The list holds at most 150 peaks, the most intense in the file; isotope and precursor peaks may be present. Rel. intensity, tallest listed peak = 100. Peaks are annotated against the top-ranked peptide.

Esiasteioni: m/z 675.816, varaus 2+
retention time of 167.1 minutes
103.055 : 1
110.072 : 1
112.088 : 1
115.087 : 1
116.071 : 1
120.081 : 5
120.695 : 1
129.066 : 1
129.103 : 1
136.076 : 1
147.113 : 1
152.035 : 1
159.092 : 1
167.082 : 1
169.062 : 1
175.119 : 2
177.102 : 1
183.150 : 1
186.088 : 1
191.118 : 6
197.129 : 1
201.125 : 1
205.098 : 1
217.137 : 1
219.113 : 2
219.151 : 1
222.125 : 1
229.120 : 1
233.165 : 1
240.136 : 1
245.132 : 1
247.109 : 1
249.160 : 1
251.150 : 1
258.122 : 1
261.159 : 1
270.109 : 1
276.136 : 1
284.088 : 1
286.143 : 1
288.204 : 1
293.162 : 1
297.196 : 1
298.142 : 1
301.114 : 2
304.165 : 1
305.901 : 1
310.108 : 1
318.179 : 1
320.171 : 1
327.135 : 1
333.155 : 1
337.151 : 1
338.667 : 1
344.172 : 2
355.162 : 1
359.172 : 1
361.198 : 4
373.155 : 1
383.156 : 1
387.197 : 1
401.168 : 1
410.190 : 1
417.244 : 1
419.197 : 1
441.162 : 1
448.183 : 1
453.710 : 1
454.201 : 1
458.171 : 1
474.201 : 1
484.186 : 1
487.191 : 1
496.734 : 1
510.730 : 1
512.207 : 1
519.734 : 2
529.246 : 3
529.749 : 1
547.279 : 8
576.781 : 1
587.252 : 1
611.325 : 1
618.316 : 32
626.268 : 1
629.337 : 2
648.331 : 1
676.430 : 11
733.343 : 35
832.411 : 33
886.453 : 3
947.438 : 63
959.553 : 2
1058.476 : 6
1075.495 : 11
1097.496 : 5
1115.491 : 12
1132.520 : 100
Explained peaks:
  112.088 immonium R-17
  120.081 immonium F
  159.092 immonium W
  175.119 y1
  177.102 int FG-28
  186.088 int GQ
  191.118 a2
  205.098 int FG
  219.113 b2
  258.122 b3-18
  276.136 b3
  286.143 int VDA
  301.114 int GQD
  333.155 int FGQ
  344.172 y2-17
  361.198 y2
  401.168 int DVDA
  448.183 int FGQD
  529.246 y8-18^2+
  529.749 y8-18^2+ isotope
  547.279 y3
  618.316 y4
  733.343 y5
  832.411 y6
  947.438 y7
  1058.476 y8-17
  1075.495 y8
  1115.491 y9-17
  1132.520 y9
Likeliest peptide: AFGQDVDAWWR
How sure: almost certain, 99%
Calculated mass: 1349.6153 Da; Source protein: DnaK family protein (BN1205_067845, V4ZFG5); Position in protein: 827-837; Species: Toxoplasma gondii; Observed mass: 1349.617 Da; Stretches of unproven order: A1-F2

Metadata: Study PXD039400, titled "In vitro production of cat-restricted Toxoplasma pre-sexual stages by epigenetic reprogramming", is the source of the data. The study's record names Homo sapiens and Toxoplasma gondii RH. Infected human fibroblasts were lysed in cell lysis buffer. Proteins were stacked on a NuPAGE gel and digested in-gel with trypsin. NanoLC-MS/MS used a 200 cm µPAC column, a 360-min gradient and a Q Exactive HF. Sample details: strain: RH AP2XII-1 mAID / AP2XI-2 mAID; material: infected human foreskin fibroblast cells; genotype: AP2XII-1 and AP2XI-2 conditional double knockdown (auxin-inducible degron); treatment: indole-3-acetic acid (AP2 depletion); time: 48 h; medium: DMEM with 10% fetal bovine serum. Digest: trypsin. Spectra were acquired on Q Exactive HF.